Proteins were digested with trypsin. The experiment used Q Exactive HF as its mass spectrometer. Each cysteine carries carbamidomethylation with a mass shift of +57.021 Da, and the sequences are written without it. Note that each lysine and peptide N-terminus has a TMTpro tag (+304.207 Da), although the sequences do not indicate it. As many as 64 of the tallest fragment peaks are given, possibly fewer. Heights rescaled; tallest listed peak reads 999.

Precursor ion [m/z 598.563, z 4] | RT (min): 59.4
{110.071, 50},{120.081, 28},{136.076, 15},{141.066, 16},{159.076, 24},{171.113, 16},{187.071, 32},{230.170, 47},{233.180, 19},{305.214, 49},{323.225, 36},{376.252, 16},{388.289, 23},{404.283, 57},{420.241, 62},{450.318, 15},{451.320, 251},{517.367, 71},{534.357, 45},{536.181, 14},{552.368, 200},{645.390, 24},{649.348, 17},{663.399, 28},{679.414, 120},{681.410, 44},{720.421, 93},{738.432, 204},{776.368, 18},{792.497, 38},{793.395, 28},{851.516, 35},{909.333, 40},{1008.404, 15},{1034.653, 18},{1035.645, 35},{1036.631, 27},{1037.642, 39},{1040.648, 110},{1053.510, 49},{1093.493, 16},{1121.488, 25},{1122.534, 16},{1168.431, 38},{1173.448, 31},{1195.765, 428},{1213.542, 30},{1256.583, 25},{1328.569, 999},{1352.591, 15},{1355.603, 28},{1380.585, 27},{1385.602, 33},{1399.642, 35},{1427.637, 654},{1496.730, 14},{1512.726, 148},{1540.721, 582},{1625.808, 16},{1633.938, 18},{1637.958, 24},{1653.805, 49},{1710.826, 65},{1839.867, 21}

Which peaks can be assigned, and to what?
451.32 -> y1, 552.37 -> y2, 681.41 -> y3, 738.43 -> y4, 851.52 -> y5, 420.24 -> b1, 793.40 -> b4, 1053.51 -> b6, 1213.54 -> b7, 1328.57 -> b8, 1427.64 -> b9, 1540.72 -> b10, 1653.81 -> b11, 1710.83 -> b12, 1839.87 -> b13, 534.36 -> y2-H2O, 663.40 -> y3-H2O, 720.42 -> y4-H2O, 776.37 -> b4-NH3, 1399.64 -> a9, 1512.73 -> a10, 1625.81 -> a11, 159.08 -> internal GE-CO, 171.11 -> internal IG, 187.07 -> internal GE, 536.18 -> internal PYCD, 136.08 -> imm Y, 305.21 -> cleaved tag

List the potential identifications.
N[Deamidated]GCRPYCDVLIGETK (prob. 0.99)